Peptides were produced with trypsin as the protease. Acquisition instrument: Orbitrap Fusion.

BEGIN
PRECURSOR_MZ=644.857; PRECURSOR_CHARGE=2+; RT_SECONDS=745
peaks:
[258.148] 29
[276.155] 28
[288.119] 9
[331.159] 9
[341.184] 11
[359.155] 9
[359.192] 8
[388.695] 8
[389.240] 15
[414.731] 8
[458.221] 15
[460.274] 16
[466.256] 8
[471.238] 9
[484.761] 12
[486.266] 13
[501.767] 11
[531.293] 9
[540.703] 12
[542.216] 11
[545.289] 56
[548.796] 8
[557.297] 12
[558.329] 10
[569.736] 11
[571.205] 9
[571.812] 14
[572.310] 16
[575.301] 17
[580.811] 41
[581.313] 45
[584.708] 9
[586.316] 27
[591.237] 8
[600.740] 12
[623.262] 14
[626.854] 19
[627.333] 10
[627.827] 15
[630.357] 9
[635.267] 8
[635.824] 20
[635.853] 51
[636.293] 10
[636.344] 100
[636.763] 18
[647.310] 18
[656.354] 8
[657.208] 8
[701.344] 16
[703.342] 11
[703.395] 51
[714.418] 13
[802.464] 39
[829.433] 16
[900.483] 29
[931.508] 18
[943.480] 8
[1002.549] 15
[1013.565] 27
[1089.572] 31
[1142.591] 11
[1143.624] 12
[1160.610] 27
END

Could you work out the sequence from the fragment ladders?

The precursor m/z of 644.857 at charge 2+ translates to a neutral mass of 1287.699 Da.

y ladder, starting at 19.018 for water plus a proton, read from the C-terminus:
y2 276.155: +257.137 = maybe E + K, or R + T; order not shown
y3 389.240: +113.085 = L/I
y4 460.274: +71.034 = A
y5 575.301: +115.027 = D
y6 703.395: +128.094 = K
y7 802.464: +99.069 = V
y8 931.508: +129.044 = E
y9 1002.549: +71.041 = A
y10 1089.572: +87.023 = S
y11 1160.610: +71.038 = A
Last y -> MH+ (whole peptide): 128.10 = K

b ladder, read from the N-terminal end, beginning with a proton (1.007):
b ion 586.316: +585.309 = unidentified residues
b ion 714.418: +128.102 = K
b ion 829.433: +115.015 = D
b ion 900.483: +71.050 = A
b ion 1013.565: +113.082 = L/I
b ion 1142.591: +129.026 = E
Whole peptide (MH+, less water) minus the last b ion: 128.11 = K

Peptide match KASAEVKDALEK; calc. mass 1287.703 Da. These steps cannot tell L from I.

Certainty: firm
Identified fragments:
* 258.148 = y2-H2O
* 276.155 = y2
* 288.119 = SAE internal
* 341.184 = b4-NH3
* 359.155 = ASAE internal
* 389.240 = y3
* 460.274 = y4
* 466.256 = y8++
* 501.767 = y9++
* 545.289 = y10++
* 557.297 = y5-H2O
* 571.812 = b11++
* 572.310 = b11++ 13C
* 575.301 = y5
* 580.811 = y11++
* 581.313 = y11++ 13C
* 586.316 = b6
* 635.853 = parent-H2O++
* 636.344 = parent-NH3++
* 703.395 = y6
* 714.418 = b7
* 802.464 = y7
* 829.433 = b8
* 900.483 = b9
* 931.508 = y8
* 1002.549 = y9
* 1013.565 = b10
* 1089.572 = y10
* 1142.591 = b11
* 1160.610 = y11